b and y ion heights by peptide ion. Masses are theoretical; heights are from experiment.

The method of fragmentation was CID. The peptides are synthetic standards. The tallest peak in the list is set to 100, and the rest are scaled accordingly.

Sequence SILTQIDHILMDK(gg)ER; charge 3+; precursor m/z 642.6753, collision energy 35
201.123 | 3.0 (b2)
304.162 | 1.0 (y2)
314.207 | 2.0 (b3)
396.687 | 3.0 (y5 2+)
415.255 | 1.0 (b4)
453.229 | 1.0 (y6 2+)
511.287 | 2.0 (b9 2+)
546.299 | 4.0 (y3)
567.830 | 3.0 (b10 2+)
578.301 | 2.0 (y8 2+)
633.350 | 1.0 (b11 2+)
661.326 | 7.0 (y4)
692.356 | 5.0 (y10 2+)
756.385 | 10.0 (y11 2+)
792.367 | 12.0 (y5)
806.909 | 40.0 (y12 2+)
863.451 | 100.0 (y13 2+)
876.453 | 1.0 (b14 2+)
905.451 | 2.0 (y6)
1021.568 | 4.0 (b9)
1134.652 | 2.0 (b10)

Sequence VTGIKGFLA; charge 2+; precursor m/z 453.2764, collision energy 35
201.123 | 36.0 (b2)
203.139 | 5.0 (y2)
353.218 | 1.0 (y7 2+)
371.229 | 16.0 (b4)
403.742 | 7.0 (y8 2+)
407.229 | 3.0 (y4)
408.753 | 39.0 (b8 2+)
499.324 | 4.0 (b5)
535.324 | 10.0 (y5)
648.408 | 2.0 (y6)
703.414 | 16.0 (b7)
705.429 | 100.0 (y7)
806.477 | 12.0 (y8)
816.498 | 39.0 (b8)

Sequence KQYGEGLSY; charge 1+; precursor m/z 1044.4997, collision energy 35
420.224 | 7.0 (b3)
439.219 | 2.0 (y4)
477.246 | 5.0 (b4)
568.261 | 2.0 (y5)
606.288 | 36.0 (b5)
625.283 | 7.0 (y6)
663.310 | 9.0 (b6)
776.394 | 100.0 (b7)
788.346 | 45.0 (y7)
863.426 | 76.0 (b8)
916.405 | 19.0 (y8)

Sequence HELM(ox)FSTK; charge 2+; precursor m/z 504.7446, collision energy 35
147.113 | 3.0 (y1)
241.634 | 1.0 (y4 2+)
248.160 | 9.0 (y2)
264.118 | 2.0 (b4 2+)
267.109 | 65.0 (b2)
335.193 | 8.0 (y3)
337.652 | 1.0 (b5 2+)
371.694 | 1.0 (y6 2+)
380.193 | 8.0 (b3)
381.168 | 3.0 (b6 2+)
431.692 | 7.0 (b7 2+)
482.261 | 24.0 (y4)
527.228 | 10.0 (b4)
629.296 | 14.0 (y5)
674.297 | 12.0 (b5)
742.380 | 100.0 (y6)
761.329 | 9.0 (b6)
862.376 | 10.0 (b7)
871.423 | 59.0 (y7)

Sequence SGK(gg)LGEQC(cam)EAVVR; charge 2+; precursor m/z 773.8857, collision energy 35
274.187 | 25.0 (y2)
373.256 | 11.0 (y3)
387.199 | 29.0 (b3)
431.216 | 2.0 (y7 2+)
444.293 | 17.0 (y4)
487.722 | 3.0 (b8 2+)
500.283 | 53.0 (b4)
557.304 | 9.0 (b5)
573.336 | 9.0 (y5)
580.790 | 2.0 (y10 2+)
587.761 | 3.0 (b10 2+)
637.296 | 5.0 (b11 2+)
686.347 | 23.0 (b6)
701.859 | 36.0 (y11 2+)
730.370 | 16.0 (y12 2+)
733.366 | 29.0 (y6)
814.405 | 7.0 (b7)
861.425 | 27.0 (y7)
974.436 | 5.0 (b8)
990.467 | 14.0 (y8)
1047.489 | 100.0 (y9)
1103.479 | 7.0 (b9)
1160.573 | 50.0 (y10)
1174.516 | 5.0 (b10)
1273.584 | 18.0 (b11)
1372.653 | 19.0 (b12)

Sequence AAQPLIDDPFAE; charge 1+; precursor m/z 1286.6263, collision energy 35
463.219 | 7.0 (y4)
481.277 | 2.0 (b5)
578.246 | 3.0 (y5)
594.361 | 22.0 (b6)
693.273 | 3.0 (y6)
709.388 | 6.0 (b7)
806.357 | 16.0 (y7)
824.415 | 32.0 (b8)
919.441 | 3.0 (y8)
921.468 | 2.0 (b9)
1016.494 | 100.0 (y9)
1068.536 | 23.0 (b10)
1139.573 | 67.0 (b11)
1144.552 | 14.0 (y10)

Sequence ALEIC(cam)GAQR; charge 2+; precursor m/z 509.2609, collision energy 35
175.119 | 9.0 (y1)
185.128 | 46.0 (b2)
216.122 | 1.0 (y4 2+)
296.137 | 10.0 (y5 2+)
303.178 | 17.0 (y2)
314.171 | 46.0 (b3)
352.679 | 2.0 (y6 2+)
374.215 | 8.0 (y3)
417.200 | 38.0 (y7 2+)
427.255 | 32.0 (b4)
431.236 | 55.0 (y4)
473.742 | 10.0 (y8 2+)
587.286 | 23.0 (b5)
591.267 | 100.0 (y5)
644.307 | 3.0 (b6)
704.351 | 98.0 (y6)
715.344 | 9.0 (b7)
833.393 | 59.0 (y7)
843.403 | 14.0 (b8)

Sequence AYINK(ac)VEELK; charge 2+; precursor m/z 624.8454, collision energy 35
235.108 | 27.0 (b2)
260.197 | 11.0 (y2)
348.192 | 15.0 (b3)
389.239 | 20.0 (y3)
451.253 | 4.0 (y7 2+)
462.235 | 6.0 (b4)
507.795 | 96.0 (y8 2+)
518.282 | 43.0 (y4)
589.327 | 14.0 (y9 2+)
617.350 | 43.0 (y5)
632.340 | 7.0 (b5)
731.409 | 18.0 (b6)
787.456 | 23.0 (y6)
860.451 | 17.0 (b7)
901.499 | 100.0 (y7)
989.494 | 16.0 (b8)
1014.583 | 55.0 (y8)
1102.578 | 32.0 (b9)

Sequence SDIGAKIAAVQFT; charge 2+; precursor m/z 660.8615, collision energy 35
267.134 | 16.0 (y2)
316.150 | 1.0 (b3)
373.172 | 2.0 (b4)
378.716 | 2.0 (b8 2+)
395.193 | 29.0 (y3)
414.235 | 2.0 (b9 2+)
444.209 | 8.0 (b5)
463.769 | 3.0 (b10 2+)
494.261 | 13.0 (y4)
527.798 | 24.0 (b11 2+)
559.832 | 7.0 (y11 2+)
565.298 | 27.0 (y5)
572.304 | 12.0 (b6)
601.332 | 100.0 (b12 2+)
617.346 | 5.0 (y12 2+)
636.335 | 7.0 (y6)
685.388 | 10.0 (b7)
749.419 | 6.0 (y7)
756.425 | 45.0 (b8)
827.462 | 29.0 (b9)
877.514 | 6.0 (y8)
926.531 | 92.0 (b10)
948.551 | 2.0 (y9)
1005.573 | 6.0 (y10)
1054.589 | 50.0 (b11)
1201.658 | 1.0 (b12)

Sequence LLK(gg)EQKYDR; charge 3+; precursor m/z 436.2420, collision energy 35
175.119 | 2.0 (y1)
227.175 | 9.0 (b2)
291.156 | 1.0 (y4 2+)
355.185 | 5.0 (y5 2+)
419.706 | 5.0 (y6 2+)
427.758 | 2.0 (b6 2+)
453.209 | 8.0 (y3)
469.313 | 3.0 (b3)
540.775 | 100.0 (y7 2+)
566.803 | 3.0 (b8 2+)
581.304 | 1.0 (y4)
597.317 | 49.0 (y8 2+)
598.356 | 18.0 (b4)
726.414 | 1.0 (b5)

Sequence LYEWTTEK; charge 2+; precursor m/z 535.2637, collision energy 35
276.155 | 1.0 (y2)
277.155 | 30.0 (b2)
377.203 | 5.0 (y3)
406.197 | 9.0 (b3)
478.251 | 10.0 (y4)
592.277 | 2.0 (b4)
664.330 | 29.0 (y5)
693.324 | 1.0 (b5)
793.373 | 100.0 (y6)
794.372 | 36.0 (b6)
923.415 | 1.0 (b7)
956.436 | 9.0 (y7)

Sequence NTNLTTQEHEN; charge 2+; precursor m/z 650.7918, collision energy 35
216.098 | 25.4 (b2)
330.141 | 1.7 (b3)
379.159 | 5.1 (y6 2+)
399.162 | 13.6 (y3)
443.225 | 49.1 (b4)
520.244 | 3.4 (b9 2+)
528.205 | 15.3 (y4)
543.247 | 23.7 (y9 2+)
544.273 | 20.3 (b5)
584.765 | 13.6 (b10 2+)
593.770 | 16.9 (y10 2+)
656.263 | 3.4 (y5)
757.311 | 40.7 (y6)
773.379 | 8.5 (b7)
858.359 | 100.0 (y7)
902.421 | 10.2 (b8)
971.443 | 30.5 (y8)
1039.480 | 11.9 (b9)
1085.486 | 35.6 (y9)